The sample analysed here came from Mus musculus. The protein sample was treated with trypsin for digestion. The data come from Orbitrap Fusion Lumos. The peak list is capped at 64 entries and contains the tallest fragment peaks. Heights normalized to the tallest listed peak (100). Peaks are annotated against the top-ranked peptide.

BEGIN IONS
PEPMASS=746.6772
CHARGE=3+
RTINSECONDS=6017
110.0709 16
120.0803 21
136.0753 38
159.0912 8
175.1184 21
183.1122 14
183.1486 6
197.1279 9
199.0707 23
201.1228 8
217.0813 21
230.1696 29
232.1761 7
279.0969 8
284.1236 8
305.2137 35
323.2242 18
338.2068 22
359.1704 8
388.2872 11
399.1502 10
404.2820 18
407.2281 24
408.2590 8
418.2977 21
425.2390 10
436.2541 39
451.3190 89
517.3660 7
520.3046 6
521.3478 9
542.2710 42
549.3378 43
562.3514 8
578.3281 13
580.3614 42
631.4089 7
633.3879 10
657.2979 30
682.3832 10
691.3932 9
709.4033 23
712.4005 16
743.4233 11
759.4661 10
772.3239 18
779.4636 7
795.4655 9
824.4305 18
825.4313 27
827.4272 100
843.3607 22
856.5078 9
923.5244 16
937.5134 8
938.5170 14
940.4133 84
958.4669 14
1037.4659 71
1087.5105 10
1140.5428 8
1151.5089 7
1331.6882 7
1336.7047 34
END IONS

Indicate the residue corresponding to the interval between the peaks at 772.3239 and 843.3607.
Taking the difference yields 71.0368, in agreement with alanine (A), residue mass 71.0371.

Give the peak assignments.
175.1184,y1+
542.2710,y4+
657.2979,y5+
772.3239,y6+
843.3607,y7+
940.4133,y8+
1037.4659,y9+
1151.5089,y10+
436.2541,b1+
549.3378,b2+
712.4005,b3+
827.4272,b4+
958.4669,b5+
1087.5105,b6+
408.2590,a1+
521.3478,a2+
279.0969,internal-YD
284.1236,internal-PAD
399.1502,internal-PADD
120.0803,immonium F
136.0753,immonium Y
305.2137,cleaved tag

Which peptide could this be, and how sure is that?
[TMTpro]-MLYDMENPPADDYFGR
Estimated confidence: 0.99
Other possibilities: n/a

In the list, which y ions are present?
y1, y4, y5, y6, y7, y8, y9 and y10.

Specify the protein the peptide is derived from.
Lipoma-preferred partner homolog (Lpp, Q8BFW7), residues 401 to 416.

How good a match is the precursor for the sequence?
The theoretical m/z is 746.6771, which gives an error of +0.2 ppm.